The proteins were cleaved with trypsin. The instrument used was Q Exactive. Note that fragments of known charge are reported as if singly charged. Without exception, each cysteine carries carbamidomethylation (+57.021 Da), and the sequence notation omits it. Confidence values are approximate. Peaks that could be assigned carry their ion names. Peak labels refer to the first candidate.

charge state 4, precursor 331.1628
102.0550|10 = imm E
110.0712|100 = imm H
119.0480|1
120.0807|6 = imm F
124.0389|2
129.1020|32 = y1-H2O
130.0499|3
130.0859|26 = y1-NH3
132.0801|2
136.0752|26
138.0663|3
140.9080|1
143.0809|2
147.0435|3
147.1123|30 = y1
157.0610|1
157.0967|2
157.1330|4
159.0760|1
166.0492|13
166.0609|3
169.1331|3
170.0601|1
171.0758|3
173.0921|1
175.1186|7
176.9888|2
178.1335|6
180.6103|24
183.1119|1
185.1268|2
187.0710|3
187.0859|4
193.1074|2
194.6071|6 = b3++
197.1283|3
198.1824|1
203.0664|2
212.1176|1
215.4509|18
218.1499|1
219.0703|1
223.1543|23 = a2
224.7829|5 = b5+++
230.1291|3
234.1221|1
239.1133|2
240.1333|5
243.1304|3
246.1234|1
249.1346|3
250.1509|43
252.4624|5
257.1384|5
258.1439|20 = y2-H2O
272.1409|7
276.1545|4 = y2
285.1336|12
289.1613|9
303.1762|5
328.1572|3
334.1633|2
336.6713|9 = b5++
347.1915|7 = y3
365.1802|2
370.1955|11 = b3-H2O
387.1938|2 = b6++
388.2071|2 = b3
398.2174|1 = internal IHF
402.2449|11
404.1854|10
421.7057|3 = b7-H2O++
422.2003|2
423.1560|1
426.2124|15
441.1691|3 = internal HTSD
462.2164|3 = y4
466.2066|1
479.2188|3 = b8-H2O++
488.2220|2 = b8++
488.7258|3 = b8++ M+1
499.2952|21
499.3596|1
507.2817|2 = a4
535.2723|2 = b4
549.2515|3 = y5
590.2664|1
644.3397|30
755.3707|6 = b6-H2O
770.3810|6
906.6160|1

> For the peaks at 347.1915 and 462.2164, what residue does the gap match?
That is a gap of 115.0249, so it matches aspartate (D) (residue mass 115.0269).

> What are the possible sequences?
#1 HIHFHTSDAEK (confidence 99%)

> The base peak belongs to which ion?
m/z: 110.0712 | Ion: imm H | Description: the immonium ion of histidine

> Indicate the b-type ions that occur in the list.
b3, b4, b5, b6 and b8.

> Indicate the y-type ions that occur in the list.
y1, y2, y3, y4 and y5.

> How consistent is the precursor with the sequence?
With a calculated m/z of 331.1626, the error comes to +0.8 ppm.